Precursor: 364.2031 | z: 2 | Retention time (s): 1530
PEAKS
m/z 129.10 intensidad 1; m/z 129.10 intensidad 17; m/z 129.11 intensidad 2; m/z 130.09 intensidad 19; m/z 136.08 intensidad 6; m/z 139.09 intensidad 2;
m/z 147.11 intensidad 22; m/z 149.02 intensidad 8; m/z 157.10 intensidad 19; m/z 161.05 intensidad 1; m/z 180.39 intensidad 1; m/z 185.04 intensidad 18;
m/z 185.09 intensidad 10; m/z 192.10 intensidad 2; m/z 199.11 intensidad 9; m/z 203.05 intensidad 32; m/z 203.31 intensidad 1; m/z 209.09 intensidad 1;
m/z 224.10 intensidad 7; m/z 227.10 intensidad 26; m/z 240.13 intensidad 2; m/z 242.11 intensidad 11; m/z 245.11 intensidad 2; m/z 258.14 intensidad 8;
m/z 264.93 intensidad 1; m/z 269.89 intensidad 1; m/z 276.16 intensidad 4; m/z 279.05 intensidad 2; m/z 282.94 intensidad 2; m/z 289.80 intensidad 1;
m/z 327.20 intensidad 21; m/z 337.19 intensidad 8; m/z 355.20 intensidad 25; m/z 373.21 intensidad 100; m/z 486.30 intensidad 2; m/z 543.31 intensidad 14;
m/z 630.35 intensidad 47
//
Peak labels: y1 at 147.11; y2 at 276.16; y3 at 373.21; y4 at 486.30; y5 at 543.31; y6 at 630.35; b2 at 185.09; b3 at 242.11; b4 at 355.20; y1-18 at 129.10; y1-17 at 130.09; y2-18 at 258.14; b3-18 at 224.10; b4-18 at 337.19; a2 at 157.10; a4 at 327.20; internal-PE-28 at 199.11; internal-PE-18 at 209.09; internal-PE at 227.10
First choice: PSGIPEK - 99%
Elemental formula: C32H54N8O11
Theoretical neutral mass: 726.3912 Da
Explained intensity: 81%
Bond coverage: 6 of 6
From protein: Polyamine-modulated factor 1 (PMF1, Q6P1K2)
Location: 125-131
Organism: Homo sapiens
Neutral mass: 726.392 Da
Residues the ladder does not order: none

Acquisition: The material is from Homo sapiens. Digestion enzyme: trypsin. The method of fragmentation was HCD.